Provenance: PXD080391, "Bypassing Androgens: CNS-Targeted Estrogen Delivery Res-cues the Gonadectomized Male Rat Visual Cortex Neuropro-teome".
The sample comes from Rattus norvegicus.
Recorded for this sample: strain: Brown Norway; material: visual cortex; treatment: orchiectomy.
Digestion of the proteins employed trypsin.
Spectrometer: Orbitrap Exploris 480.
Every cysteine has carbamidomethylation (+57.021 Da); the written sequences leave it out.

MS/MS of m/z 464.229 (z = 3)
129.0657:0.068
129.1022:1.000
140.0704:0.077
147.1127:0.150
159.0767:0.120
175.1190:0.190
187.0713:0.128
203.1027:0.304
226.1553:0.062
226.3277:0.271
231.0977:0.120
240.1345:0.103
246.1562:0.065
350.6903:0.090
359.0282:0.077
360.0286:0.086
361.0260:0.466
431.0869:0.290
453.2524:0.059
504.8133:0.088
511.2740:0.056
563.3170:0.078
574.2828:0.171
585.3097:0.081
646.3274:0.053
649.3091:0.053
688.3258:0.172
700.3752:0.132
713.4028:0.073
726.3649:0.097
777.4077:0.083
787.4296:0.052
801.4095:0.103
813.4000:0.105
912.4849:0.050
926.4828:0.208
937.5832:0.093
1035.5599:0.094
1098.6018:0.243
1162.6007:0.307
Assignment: KQMQEDEQKAR
Probability: 60%
Not ruled out: n/a
Precursor neutral mass: 1389.665 Da
Ion assignments:
175.1190,y1
240.1345,b2-NH3
246.1562,y2